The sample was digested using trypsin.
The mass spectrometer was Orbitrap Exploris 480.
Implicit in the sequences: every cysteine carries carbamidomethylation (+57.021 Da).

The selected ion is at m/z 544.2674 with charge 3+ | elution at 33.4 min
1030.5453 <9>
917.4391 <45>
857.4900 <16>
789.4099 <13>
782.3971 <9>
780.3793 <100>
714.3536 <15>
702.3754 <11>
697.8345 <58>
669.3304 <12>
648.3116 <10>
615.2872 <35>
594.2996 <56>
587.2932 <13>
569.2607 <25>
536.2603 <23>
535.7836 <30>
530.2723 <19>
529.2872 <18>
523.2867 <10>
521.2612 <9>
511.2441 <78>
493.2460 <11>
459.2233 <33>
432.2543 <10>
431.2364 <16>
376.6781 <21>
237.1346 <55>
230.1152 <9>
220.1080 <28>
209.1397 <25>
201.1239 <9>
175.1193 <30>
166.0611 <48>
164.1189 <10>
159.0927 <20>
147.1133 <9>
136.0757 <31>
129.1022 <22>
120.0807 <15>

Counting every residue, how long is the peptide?
It contains 13 residues.

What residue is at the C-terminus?
Arginine (R)

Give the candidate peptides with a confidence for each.
VHGGSYLHWYQQR
ID confidence: 99%

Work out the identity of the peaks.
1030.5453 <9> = n/a
917.4391 <45> = y6
857.4900 <16> = n/a
789.4099 <13> = n/a
782.3971 <9> = n/a
780.3793 <100> = y5
714.3536 <15> = b7
702.3754 <11> = n/a
697.8345 <58> = y11++
669.3304 <12> = n/a
648.3116 <10> = n/a
615.2872 <35> = n/a
594.2996 <56> = y4
587.2932 <13> = n/a
569.2607 <25> = n/a
536.2603 <23> = n/a
535.7836 <30> = n/a
530.2723 <19> = n/a
529.2872 <18> = n/a
523.2867 <10> = n/a
521.2612 <9> = n/a
511.2441 <78> = y12+++
493.2460 <11> = n/a
459.2233 <33> = y6++
432.2543 <10> = n/a
431.2364 <16> = y3
376.6781 <21> = n/a
237.1346 <55> = b2
230.1152 <9> = n/a
220.1080 <28> = n/a
209.1397 <25> = a2
201.1239 <9> = n/a
175.1193 <30> = y1
166.0611 <48> = n/a
164.1189 <10> = n/a
159.0927 <20> = imm(W)
147.1133 <9> = n/a
136.0757 <31> = imm(Y)
129.1022 <22> = n/a
120.0807 <15> = n/a